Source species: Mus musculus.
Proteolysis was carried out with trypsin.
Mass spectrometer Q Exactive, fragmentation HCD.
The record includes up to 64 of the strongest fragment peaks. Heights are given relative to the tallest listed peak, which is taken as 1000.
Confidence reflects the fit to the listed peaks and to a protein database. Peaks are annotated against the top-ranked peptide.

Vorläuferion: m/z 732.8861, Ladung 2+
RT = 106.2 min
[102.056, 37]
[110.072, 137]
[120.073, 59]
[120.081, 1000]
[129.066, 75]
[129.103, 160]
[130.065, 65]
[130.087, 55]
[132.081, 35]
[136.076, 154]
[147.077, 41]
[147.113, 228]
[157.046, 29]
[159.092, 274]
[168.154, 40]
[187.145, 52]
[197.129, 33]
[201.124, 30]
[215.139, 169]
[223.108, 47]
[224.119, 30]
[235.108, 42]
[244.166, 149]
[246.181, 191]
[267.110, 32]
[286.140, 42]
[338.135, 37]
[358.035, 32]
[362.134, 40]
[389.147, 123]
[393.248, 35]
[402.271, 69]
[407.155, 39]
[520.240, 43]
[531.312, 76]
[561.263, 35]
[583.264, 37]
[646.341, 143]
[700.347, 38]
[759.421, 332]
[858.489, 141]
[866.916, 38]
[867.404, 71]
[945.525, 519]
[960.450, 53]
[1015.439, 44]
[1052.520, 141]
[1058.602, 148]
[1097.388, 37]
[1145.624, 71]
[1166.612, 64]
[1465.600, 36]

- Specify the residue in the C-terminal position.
  It is lysine (K).

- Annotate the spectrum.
  y1 = 147.113, y2 = 246.181, y4 = 402.271, y5 = 531.312, y6 = 646.341, y7 = 759.421, y8 = 858.489, y9 = 945.525, y10 = 1058.602, y11 = 1145.624, b4 = 407.155, b5 = 520.240, y1-H2O = 129.103, y1-NH3 = 130.087, b4-H2O = 389.147, internal SL = 201.124, internal FS = 235.108, internal EGV = 286.140, Imm-E = 102.056, Imm-F = 120.081

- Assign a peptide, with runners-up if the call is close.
  GDFSLSVLDEGVVK
Certainty: 99%

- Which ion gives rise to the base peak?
  Identity of m/z 120.081: Imm-F - the immonium ion of phenylalanine.

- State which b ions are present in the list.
  b4 and b5.

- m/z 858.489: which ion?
  Peak at m/z 858.489, assigned y8: the last 8 residues (VLDEGVVK), charge 1+.